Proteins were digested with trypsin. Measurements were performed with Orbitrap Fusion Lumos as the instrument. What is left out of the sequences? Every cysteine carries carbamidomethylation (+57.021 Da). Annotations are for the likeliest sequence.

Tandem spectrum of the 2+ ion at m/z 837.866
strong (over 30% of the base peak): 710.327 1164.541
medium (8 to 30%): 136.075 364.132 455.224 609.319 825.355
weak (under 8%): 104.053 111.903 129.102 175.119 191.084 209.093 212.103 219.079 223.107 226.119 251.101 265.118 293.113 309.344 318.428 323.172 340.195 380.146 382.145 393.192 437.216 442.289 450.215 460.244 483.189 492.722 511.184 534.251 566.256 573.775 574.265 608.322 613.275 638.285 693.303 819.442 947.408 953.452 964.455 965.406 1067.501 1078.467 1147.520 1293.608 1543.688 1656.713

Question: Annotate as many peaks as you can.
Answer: 104.053 imm(M); 136.075 imm(Y); 175.119 y1; 191.084 a2; 212.103 internal PN; 219.079 b2; 223.107 internal SY-28; 251.101 internal SY; 265.118 internal YE-28; 293.113 internal YE; 364.132 b3-18; 380.146 internal SYE; 382.145 b3; 393.192 y3; 450.215 y4; 455.224 internal PNKD; 483.189 a4; 511.184 b4; 534.251 y9(2+); 573.775 y10-18(2+); 574.265 y10-17(2+); 613.275 y5; 638.285 y11-18(2+); 693.303 y6-17; 710.327 y6; 825.355 y7; 947.408 b8-18; 953.452 y8; 965.406 b8; 1067.501 y9; 1147.520 y10-17; 1164.541 y10; 1293.608 y11; 1543.688 y13

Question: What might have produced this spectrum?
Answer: {"MSYEPNKDPYGSMR": 0.99}

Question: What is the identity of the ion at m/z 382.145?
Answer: mz=382.145; ion=b3; description=the first 3 residues (MSY), charge 1+

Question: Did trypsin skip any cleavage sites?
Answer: 1 altogether: after K7.

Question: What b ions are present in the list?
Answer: b2, b3, b4 and b8.

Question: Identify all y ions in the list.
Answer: y1, y3, y4, y5, y6, y7, y8, y9, y10, y11 and y13.